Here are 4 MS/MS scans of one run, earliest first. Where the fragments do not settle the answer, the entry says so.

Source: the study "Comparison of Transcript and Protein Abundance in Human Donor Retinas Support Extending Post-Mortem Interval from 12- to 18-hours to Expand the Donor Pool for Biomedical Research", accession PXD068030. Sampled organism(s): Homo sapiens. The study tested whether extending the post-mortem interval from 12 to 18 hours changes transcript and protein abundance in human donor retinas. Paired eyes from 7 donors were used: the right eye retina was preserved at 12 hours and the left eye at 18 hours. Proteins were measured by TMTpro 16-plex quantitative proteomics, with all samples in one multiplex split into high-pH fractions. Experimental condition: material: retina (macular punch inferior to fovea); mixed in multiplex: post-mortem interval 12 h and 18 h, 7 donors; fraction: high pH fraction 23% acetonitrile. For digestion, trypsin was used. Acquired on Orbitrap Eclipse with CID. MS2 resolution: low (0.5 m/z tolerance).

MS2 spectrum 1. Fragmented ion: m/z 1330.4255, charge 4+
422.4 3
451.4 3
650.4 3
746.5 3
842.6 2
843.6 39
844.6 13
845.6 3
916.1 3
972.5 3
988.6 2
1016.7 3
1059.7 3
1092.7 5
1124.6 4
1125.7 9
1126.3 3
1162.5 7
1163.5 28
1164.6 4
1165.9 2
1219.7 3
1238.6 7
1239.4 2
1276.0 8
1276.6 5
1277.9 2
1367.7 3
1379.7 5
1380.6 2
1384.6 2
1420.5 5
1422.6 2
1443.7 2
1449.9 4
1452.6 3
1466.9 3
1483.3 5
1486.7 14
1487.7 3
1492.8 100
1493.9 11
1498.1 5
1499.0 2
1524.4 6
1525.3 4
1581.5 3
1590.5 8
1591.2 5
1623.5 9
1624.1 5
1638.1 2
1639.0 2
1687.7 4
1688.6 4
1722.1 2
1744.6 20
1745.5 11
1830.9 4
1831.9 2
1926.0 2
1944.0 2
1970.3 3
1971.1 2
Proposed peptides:
  (+304.21)-QDMGEEAEEEPQK(+304.21)VN(+0.98)GEVSHVDIDVLPQIIC(+57.02)C(+57.02)SEPPVVK(+304.21) picked at isotope +1 [probable, 85%]
  another sequence or form [unlikely, 15%]
Formula: C210[13C]21H373N51[15N]6O78S3 | Matched intensity: 73%
Fragment assignments: 422.4 y5++, 451.4 y1, 746.5 y4, 843.6 y5, 844.6 y5 13C, 916.1 y13++, 1059.7 y7, 1125.7 b25+++, 1162.5 b15++, 1163.5 b26+++, 1219.7 y8, 1276.0 b29+++, 1379.7 y9, 1380.6 y9 13C, 1452.6 b10, 1466.9 b21++, 1486.7 b34-H2O+++ or b34-NH3+++, 1492.8 y10, 1493.9 y10 13C, 1498.1 y24++, 1524.4 b22++, 1590.5 b37+++, 1623.5 b38+++ or y38-H2O+++, 1687.7 b25++, 1744.6 b26++, 1830.9 y13, 1831.9 y13 13C, 1944.0 y14, 1970.3 b30++

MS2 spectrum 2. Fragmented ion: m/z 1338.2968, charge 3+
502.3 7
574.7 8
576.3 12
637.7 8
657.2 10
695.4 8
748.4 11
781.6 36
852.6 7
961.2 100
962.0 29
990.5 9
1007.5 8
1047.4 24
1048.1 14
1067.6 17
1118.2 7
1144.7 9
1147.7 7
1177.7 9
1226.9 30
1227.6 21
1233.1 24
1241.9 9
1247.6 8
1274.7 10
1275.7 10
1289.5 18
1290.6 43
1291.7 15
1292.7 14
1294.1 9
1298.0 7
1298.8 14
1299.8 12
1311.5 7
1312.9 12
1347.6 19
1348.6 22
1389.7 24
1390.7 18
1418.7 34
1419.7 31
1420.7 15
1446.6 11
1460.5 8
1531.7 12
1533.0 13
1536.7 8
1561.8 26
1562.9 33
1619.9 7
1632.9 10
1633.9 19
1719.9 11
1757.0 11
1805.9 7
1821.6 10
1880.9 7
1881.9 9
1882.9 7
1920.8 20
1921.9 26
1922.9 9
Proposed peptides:
  (+304.21)-VGDEFHWVN(+0.98)GDPFDPDTFTIAGPGEC(+57.02)VFVEPTR [probable, 95%]
Formula: C176[13C]7H259N41[15N]2O57S | Matched intensity: 59%
Fragment assignments: 502.3 y4, 576.3 b3, 637.7 b8++, 695.4 b9++, 748.4 y6, 781.6 b11++, 852.6 b5, 961.2 b14++, 1007.5 y8, 1047.4 y19++, 1226.9 y22++, 1233.1 b19-NH3++ or b19-H2O++, 1241.9 b19++, 1274.7 b8, 1275.7 b8 13C, 1290.6 y11, 1291.7 y11 13C, 1298.0 b20++, 1312.9 y24++, 1347.6 y12, 1389.7 b9, 1390.7 b9 13C, 1418.7 y13, 1446.6 b10, 1531.7 y14, 1561.8 b11, 1632.9 y15, 1805.9 b13, 1880.9 y17, 1881.9 y17 13C, 1920.8 b14, 1921.9 b14 13C

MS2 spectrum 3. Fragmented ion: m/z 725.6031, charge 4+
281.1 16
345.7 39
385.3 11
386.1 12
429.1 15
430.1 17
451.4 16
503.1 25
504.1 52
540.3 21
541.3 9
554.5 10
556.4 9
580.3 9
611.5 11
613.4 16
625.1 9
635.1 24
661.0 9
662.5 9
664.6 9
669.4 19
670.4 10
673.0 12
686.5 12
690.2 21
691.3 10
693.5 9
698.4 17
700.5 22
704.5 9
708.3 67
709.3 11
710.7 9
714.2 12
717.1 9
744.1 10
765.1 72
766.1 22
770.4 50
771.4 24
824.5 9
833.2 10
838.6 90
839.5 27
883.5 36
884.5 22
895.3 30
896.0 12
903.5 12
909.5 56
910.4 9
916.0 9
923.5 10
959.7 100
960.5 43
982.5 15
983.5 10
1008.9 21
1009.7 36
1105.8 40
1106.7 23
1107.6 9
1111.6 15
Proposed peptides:
  (+304.21)-NRN(+0.98)GDENYMEFLEVLTEHLDR [likely, 80%]
  (+304.21)-N(+0.98)RNGDENYMEFLEVLTEHLDR [unlikely, 10%]
  (+304.21)-NR(+0.98)NGDENYMEFLEVLTEHLDR [unlikely, 5%]
Same sequence; the site is what is uncertain.
Fragment assignments (best match): 345.7 b3++, 540.3 y4, 541.3 y4 13C, 556.4 y9++, 669.4 y5, 670.4 y5 13C, 686.5 y11++, 700.5 b9++, 765.1 b10++, 770.4 y6, 771.4 y6 13C, 838.6 b11++, 883.5 y7, 884.5 y7 13C, 895.3 b12++, 909.5 b20+++, 959.7 b13++, 982.5 y8, 983.5 y8 13C, 1105.8 y18++, 1111.6 y9

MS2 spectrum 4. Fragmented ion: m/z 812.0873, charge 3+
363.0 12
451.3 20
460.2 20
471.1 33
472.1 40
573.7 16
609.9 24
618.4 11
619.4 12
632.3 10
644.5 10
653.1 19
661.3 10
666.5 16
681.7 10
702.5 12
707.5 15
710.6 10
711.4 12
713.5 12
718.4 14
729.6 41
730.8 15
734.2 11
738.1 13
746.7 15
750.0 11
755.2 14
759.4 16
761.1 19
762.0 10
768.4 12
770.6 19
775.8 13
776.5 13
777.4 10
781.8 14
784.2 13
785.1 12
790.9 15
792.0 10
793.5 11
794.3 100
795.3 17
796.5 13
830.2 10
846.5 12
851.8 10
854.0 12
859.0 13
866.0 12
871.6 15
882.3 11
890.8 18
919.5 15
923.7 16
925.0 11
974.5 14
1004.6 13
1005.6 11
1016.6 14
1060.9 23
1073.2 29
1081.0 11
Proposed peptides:
  (+304.21)-TPM(+15.99)GIVLDALEQQEEGIN(+0.98)R [likely, 75%]
  (+304.21)-TP(+15.99)MGIVLDALEQQEEGIN(+0.98)R [unlikely, 10%]
  another sequence or form [unlikely, 15%]
Same sequence; the site is what is uncertain.
Fragment assignments (best match): 460.2 y4, 609.9 b9++, 644.5 y11++, 666.5 b10++, 707.5 b4, 718.4 y6, 846.5 y7, 859.0 b13++, 919.5 b6, 923.7 b14++, 974.5 y8, 1016.6 b16++, 1073.2 b17++